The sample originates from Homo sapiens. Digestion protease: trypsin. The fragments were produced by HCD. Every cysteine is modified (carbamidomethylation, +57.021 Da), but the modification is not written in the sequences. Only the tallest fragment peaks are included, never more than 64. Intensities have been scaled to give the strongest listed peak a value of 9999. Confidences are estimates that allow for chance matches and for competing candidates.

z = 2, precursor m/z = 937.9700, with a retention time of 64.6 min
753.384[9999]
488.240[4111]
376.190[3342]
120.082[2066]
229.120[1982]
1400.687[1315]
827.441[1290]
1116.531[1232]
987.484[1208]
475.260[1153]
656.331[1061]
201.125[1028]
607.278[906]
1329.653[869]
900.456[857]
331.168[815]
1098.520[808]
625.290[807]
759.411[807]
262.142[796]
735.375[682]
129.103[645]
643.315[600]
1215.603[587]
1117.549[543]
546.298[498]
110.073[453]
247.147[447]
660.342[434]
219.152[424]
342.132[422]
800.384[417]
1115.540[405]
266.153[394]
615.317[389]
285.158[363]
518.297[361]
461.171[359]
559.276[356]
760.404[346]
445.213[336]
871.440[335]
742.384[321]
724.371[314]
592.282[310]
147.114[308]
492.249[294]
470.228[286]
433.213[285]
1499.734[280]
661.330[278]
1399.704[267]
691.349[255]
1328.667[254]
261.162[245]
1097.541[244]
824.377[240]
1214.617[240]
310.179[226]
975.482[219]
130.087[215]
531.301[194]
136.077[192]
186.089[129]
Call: DLFVANVQ[+0.9840]SFPPAPEDK
Confidence: 0.90
Not ruled out: DLFVAN[+0.9840]VQSFPPAPEDK (0.10)
PTMs: deamidation on Q8 | Precursor error: +8.3 ppm | Matched intensity: 80% | Cleavages seen: 14 of 16 | From protein: Beta-arrestin-1 (ARRB1, P49407) | Residues: 78-94 | Residues the ladder does not order: D1-L2, P14-E15
Fragment annotation, taking the likeliest candidate: 753.384 -> y7, 488.240 -> y4, 376.190 -> b3, 120.082 -> imm(F), 229.120 -> b2, 1400.687 -> y13, 1116.531 -> y10, 987.484 -> y9, 475.260 -> b4, 656.331 -> y6, 201.125 -> a2, 607.278 -> int(PPAPED), 1329.653 -> y12, 900.456 -> y8, 1098.520 -> y10-H2O, 759.411 -> b7, 262.142 -> y2, 735.375 -> y7-H2O, 129.103 -> y1-H2O, 643.315 -> b6-NH3, 1215.603 -> y11, 546.298 -> b5, 247.147 -> int(FV), 660.342 -> b6, 219.152 -> int(FV-CO), 342.132 -> int(PED), 266.153 -> int(PPA), 285.158 -> int(VAN), 559.276 -> y5, 742.384 -> b7-NH3, 147.114 -> y1, 492.249 -> int(PPAPE), 470.228 -> y4-H2O, 261.162 -> int(LF), 975.482 -> b9, 130.087 -> y1-NH3, 186.089 -> int(AN)